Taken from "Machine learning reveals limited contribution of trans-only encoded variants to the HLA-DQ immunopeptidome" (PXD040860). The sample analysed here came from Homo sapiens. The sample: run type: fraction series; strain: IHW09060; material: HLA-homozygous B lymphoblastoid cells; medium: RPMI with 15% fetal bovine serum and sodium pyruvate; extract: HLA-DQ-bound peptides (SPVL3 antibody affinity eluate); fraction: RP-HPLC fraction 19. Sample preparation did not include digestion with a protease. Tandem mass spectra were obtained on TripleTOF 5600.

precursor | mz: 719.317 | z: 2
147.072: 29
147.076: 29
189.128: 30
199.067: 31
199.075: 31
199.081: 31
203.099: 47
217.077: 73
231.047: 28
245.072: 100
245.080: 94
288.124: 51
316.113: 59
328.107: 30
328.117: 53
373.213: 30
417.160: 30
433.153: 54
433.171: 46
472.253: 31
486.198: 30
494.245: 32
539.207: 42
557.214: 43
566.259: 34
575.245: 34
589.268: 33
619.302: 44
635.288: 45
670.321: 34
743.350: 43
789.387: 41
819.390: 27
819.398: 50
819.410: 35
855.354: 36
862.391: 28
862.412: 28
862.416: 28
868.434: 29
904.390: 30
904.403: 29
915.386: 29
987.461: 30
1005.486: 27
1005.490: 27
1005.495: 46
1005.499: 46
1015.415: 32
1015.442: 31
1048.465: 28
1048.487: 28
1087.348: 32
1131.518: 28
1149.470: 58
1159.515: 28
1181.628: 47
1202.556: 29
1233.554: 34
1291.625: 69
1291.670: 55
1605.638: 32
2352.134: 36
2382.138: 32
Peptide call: DEATSALDTESEAV - secure
Mods: none
Intensity explained: 26%
Cleavages seen: 7 of 13
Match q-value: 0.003
From protein: ATP-dependent translocase ABCB1 (ABCB1, P08183)
Residues the ladder does not order: D1-E2, S5-A6, L7-D8, E10-E12, A13-V14
Identified fragments: 189.128: y2, 635.288: y6, 245.080: b2, 316.113: b3, 417.160: b4, 575.245: b6, 904.390: b9, 557.214: b6-H2O, 670.321: b7-H2O, 1015.415: b10-H2O, 217.077: a2, 288.124: a3, 373.213: internal TSAL, 433.153: internal DTES